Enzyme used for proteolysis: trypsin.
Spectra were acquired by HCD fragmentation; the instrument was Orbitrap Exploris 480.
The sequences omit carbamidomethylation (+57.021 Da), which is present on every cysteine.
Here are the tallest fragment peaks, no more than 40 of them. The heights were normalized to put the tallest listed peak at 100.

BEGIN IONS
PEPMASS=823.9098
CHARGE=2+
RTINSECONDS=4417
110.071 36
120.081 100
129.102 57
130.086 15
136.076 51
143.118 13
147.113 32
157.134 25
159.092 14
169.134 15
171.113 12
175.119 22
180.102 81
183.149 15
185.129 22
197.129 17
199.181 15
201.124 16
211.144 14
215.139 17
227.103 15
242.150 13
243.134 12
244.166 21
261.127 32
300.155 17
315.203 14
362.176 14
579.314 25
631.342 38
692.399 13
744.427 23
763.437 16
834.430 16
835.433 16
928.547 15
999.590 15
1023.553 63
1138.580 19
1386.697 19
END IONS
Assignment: IM(+15.99)TFDPYAIGDFLK, 0.99
Mass error: -0.7 ppm | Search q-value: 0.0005 | Measured neutral mass: 1645.805 Da | Order not shown by the fragments: I1-M2, P6-Y7, G10-L13
Ions assigned:
147.113,y_1
579.314,y_5
692.399,y_6
763.437,y_7
1023.553,y_9
1138.580,y_10
1386.697,y_12
261.127,b_2
362.176,b_3
129.102,y_1-H2O
130.086,y_1-NH3
197.129,b_2-CH4SO
242.150,AIG internal
120.081,F immonium
136.076,Y immonium